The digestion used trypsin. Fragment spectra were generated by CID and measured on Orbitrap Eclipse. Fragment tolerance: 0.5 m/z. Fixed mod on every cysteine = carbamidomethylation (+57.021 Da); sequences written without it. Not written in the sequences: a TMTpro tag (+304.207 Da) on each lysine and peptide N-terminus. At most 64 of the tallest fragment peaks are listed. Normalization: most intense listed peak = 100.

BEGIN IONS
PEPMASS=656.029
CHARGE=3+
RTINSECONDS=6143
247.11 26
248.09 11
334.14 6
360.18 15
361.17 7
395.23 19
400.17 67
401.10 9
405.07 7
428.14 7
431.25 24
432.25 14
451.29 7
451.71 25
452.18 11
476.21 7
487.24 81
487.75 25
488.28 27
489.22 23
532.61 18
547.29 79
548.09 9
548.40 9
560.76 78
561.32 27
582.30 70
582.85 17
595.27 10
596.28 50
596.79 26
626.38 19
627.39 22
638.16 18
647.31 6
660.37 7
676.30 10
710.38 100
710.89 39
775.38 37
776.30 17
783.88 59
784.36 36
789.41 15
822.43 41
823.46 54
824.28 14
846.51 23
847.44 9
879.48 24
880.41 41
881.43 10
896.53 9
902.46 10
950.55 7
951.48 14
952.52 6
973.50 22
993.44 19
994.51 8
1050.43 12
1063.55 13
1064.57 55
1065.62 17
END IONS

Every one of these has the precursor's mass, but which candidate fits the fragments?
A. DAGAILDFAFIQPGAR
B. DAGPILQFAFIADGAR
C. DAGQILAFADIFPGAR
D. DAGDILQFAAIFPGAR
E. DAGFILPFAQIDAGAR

Option C. Matched b and y fragment ions: 4 for A, 3 for B, 14 for C, 7 for D and 4 for E.

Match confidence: 99%
Ion assignments: 400.17 (y4); 547.29 (y5 +F); 660.37 (y6 +I); 775.38 (y7 +D); 846.51 (y8 +A); 993.44 (y9 +F); 1064.57 (y10 +A); 676.30 (b4); 789.41 (b5 +I); 902.46 (b6 +L); 973.50 (b7 +A); 560.76 (b8^2 +F); 596.28 (b9^2 +A); 710.89 (b11^2 +DI); 783.88 (b12^2 +F); 896.53 (b15^2 +PGA); 823.46 (b13-H2O^2); 401.10 (y4 isotope); 776.30 (y7 isotope); 847.44 (y8 isotope); 994.51 (y9 isotope); 1065.62 (y10 isotope)